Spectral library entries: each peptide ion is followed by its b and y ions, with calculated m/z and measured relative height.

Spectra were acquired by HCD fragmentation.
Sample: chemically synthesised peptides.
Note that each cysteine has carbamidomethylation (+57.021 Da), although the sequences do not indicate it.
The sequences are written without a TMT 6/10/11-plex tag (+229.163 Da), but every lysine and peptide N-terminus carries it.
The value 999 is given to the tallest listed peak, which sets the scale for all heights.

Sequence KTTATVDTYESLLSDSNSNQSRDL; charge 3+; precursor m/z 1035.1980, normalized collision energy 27
m/z 403.230, intensità 58 = y3
m/z 430.784, intensità 35 = b4 2+
m/z 481.308, intensità 105 = b5 2+
m/z 490.262, intensità 139 = y4
m/z 530.842, intensità 163 = b6 2+
m/z 587.428, intensità 46 = b1
m/z 588.355, intensità 534 = b7 2+
m/z 618.321, intensità 46 = y5
m/z 638.879, intensità 383 = b8 2+
m/z 668.310, intensità 35 = y12 2+
m/z 720.411, intensità 325 = b9 2+
m/z 732.363, intensità 58 = y6
m/z 784.932, intensità 859 = b10 2+
m/z 828.448, intensità 999 = b11 2+
m/z 884.990, intensità 732 = b12 2+
m/z 933.438, intensità 105 = y8
m/z 941.532, intensità 697 = b13 2+
m/z 985.048, intensità 209 = b14 2+
m/z 1020.470, intensità 349 = y9
m/z 1042.562, intensità 197 = b15 2+
m/z 1086.078, intensità 70 = b16 2+
m/z 1135.497, intensità 244 = y10
m/z 1143.099, intensità 70 = b17 2+
m/z 1175.704, intensità 58 = b7
m/z 1186.615, intensità 35 = b18 2+
m/z 1222.529, intensità 720 = y11
m/z 1307.666, intensità 58 = b20 2+
m/z 1335.614, intensità 418 = y12
m/z 1439.815, intensità 35 = b9
m/z 1448.698, intensità 58 = y13
m/z 1535.730, intensità 93 = y14
m/z 1664.772, intensità 35 = y15

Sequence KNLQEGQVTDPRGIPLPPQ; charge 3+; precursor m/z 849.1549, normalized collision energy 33
m/z 147.076, intensità 50 = y1
m/z 244.129, intensità 350 = y2
m/z 294.218, intensità 10 = b1 2+
m/z 341.182, intensità 979 = y3
m/z 351.239, intensità 30 = b2 2+
m/z 407.781, intensità 50 = b3 2+
m/z 471.810, intensità 110 = b4 2+
m/z 536.332, intensità 150 = b5 2+
m/z 551.319, intensità 20 = y5
m/z 564.843, intensità 70 = b6 2+
m/z 587.428, intensità 40 = b1
m/z 628.872, intensità 290 = b7 2+
m/z 664.403, intensità 40 = y6
m/z 678.406, intensità 130 = b8 2+
m/z 701.471, intensità 30 = b2
m/z 728.930, intensità 40 = b9 2+
m/z 786.443, intensità 999 = b10 2+
m/z 814.555, intensità 30 = b3
m/z 913.020, intensità 20 = b12 2+
m/z 941.531, intensità 20 = b13 2+
m/z 942.614, intensità 30 = b4
m/z 974.578, intensità 629 = y9
m/z 998.073, intensità 90 = b14 2+
m/z 1046.599, intensità 40 = b15 2+
m/z 1071.656, intensità 30 = b5
m/z 1103.141, intensità 460 = b16 2+
m/z 1128.678, intensità 10 = b6
m/z 1190.653, intensità 30 = y11
m/z 1256.736, intensità 20 = b7
m/z 1289.721, intensità 20 = y12
m/z 1417.780, intensità 20 = y13
m/z 1474.801, intensità 20 = y14
m/z 1571.879, intensità 180 = b10

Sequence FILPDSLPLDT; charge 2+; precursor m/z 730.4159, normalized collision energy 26
m/z 235.092, intensità 20 = y2
m/z 445.229, intensità 430 = y4
m/z 490.323, intensità 30 = b2
m/z 558.313, intensità 20 = y5
m/z 603.407, intensità 170 = b3
m/z 815.486, intensità 60 = b5
m/z 902.518, intensità 260 = b6
m/z 1015.603, intensità 999 = b7
m/z 1225.739, intensità 40 = b9

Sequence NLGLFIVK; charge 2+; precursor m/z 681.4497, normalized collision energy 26
m/z 344.213, intensità 539 = b1
m/z 376.276, intensità 929 = y1
m/z 457.297, intensità 829 = b2
m/z 475.344, intensità 629 = y2
m/z 514.319, intensità 340 = b3
m/z 588.428, intensità 509 = y3
m/z 627.403, intensità 719 = b4
m/z 735.497, intensità 799 = y4
m/z 774.471, intensità 490 = b5
m/z 848.581, intensità 230 = y5
m/z 887.555, intensità 649 = b6
m/z 905.602, intensità 999 = y6
m/z 986.624, intensità 599 = b7
m/z 1018.686, intensità 519 = y7

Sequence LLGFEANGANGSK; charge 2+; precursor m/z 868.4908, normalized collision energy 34
m/z 343.254, intensità 999 = b1
m/z 376.276, intensità 629 = y1
m/z 456.338, intensità 569 = b2
m/z 463.308, intensità 130 = y2
m/z 513.360, intensità 290 = b3
m/z 520.329, intensità 290 = y3
m/z 634.372, intensità 250 = y4
m/z 660.428, intensità 280 = b4
m/z 705.409, intensità 150 = y5
m/z 762.431, intensità 360 = y6
m/z 789.471, intensità 559 = b5
m/z 876.474, intensità 290 = y7
m/z 947.511, intensità 450 = y8
m/z 974.551, intensità 180 = b7
m/z 1076.553, intensità 190 = y9
m/z 1216.652, intensità 120 = b10
m/z 1280.643, intensità 390 = y11
m/z 1393.727, intensità 230 = y12

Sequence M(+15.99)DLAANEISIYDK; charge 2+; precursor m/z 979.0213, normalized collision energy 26
m/z 376.276, intensità 999 = y1
m/z 377.206, intensità 100 = b1
m/z 491.303, intensità 180 = y2
m/z 492.233, intensità 260 = b2
m/z 605.317, intensità 150 = b3
m/z 654.366, intensità 320 = y3
m/z 676.354, intensità 180 = b4
m/z 747.391, intensità 120 = b5
m/z 767.450, intensità 110 = y4
m/z 854.482, intensità 340 = y5
m/z 861.434, intensità 60 = b6
m/z 967.566, intensità 200 = y6
m/z 990.476, intensità 150 = b7
m/z 1096.609, intensità 80 = y7
m/z 1103.560, intensità 140 = b8
m/z 1190.592, intensità 50 = b9
m/z 1210.652, intensità 170 = y8
m/z 1281.689, intensità 190 = y9
m/z 1303.677, intensità 70 = b10
m/z 1352.726, intensità 170 = y10
m/z 1465.810, intensità 200 = y11
m/z 1580.837, intensità 80 = y12
m/z 1581.767, intensità 200 = b12

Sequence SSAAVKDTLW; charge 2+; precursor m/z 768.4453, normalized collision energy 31
m/z 205.097, intensità 20 = y1
m/z 317.202, intensità 90 = b1
m/z 404.234, intensità 60 = b2
m/z 475.271, intensità 80 = b3
m/z 501.821, intensità 100 = b6 2+
m/z 546.308, intensità 130 = b4
m/z 559.335, intensità 999 = b7 2+
m/z 609.858, intensità 509 = b8 2+
m/z 645.377, intensità 120 = b5
m/z 666.400, intensità 889 = b9 2+
m/z 891.514, intensità 120 = y5
m/z 990.582, intensità 60 = y6
m/z 1061.619, intensità 90 = y7
m/z 1117.662, intensità 20 = b7
m/z 1132.656, intensità 50 = y8
m/z 1218.709, intensità 10 = b8
m/z 1219.688, intensità 90 = y9

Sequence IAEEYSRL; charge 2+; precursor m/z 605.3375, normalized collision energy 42
m/z 132.102, intensità 160 = y1
m/z 288.203, intensità 80 = y2
m/z 343.254, intensità 629 = b1
m/z 375.235, intensità 90 = y3
m/z 414.291, intensità 450 = b2
m/z 538.298, intensità 270 = y4
m/z 539.790, intensità 80 = b7 2+
m/z 543.334, intensità 749 = b3
m/z 667.341, intensità 110 = y5
m/z 672.377, intensità 999 = b4
m/z 835.440, intensità 140 = b5
m/z 867.421, intensità 230 = y7
m/z 922.472, intensità 250 = b6